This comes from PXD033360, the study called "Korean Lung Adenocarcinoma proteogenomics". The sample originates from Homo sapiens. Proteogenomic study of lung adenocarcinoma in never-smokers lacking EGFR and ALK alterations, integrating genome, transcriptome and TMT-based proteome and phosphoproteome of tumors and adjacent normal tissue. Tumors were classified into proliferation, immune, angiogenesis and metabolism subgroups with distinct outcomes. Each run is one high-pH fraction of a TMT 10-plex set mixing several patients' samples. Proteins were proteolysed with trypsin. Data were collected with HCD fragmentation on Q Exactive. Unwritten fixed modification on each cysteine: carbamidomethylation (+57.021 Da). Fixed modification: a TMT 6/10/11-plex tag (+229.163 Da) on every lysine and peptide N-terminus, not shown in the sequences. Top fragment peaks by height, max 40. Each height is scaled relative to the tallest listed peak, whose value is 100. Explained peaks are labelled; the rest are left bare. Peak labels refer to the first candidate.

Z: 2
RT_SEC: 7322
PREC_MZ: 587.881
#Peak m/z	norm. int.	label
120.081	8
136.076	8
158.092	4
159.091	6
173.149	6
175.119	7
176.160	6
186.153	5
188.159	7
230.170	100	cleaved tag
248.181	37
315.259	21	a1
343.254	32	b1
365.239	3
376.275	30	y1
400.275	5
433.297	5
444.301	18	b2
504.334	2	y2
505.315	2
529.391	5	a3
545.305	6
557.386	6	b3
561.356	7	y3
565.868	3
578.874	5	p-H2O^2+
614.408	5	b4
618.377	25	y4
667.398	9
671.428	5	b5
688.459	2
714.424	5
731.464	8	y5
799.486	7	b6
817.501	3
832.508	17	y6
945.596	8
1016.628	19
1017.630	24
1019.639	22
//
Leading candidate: LTLGGQK - secure, 99%
Mods: only the fixed ones | Formula: C47[13C]8H97N11[15N]2O14 | Monoisotopic mass: 1173.7487 Da | Explained intensity: 58% | Organism: Homo sapiens | Measured neutral mass: 1173.747 Da | Order taken from the database: none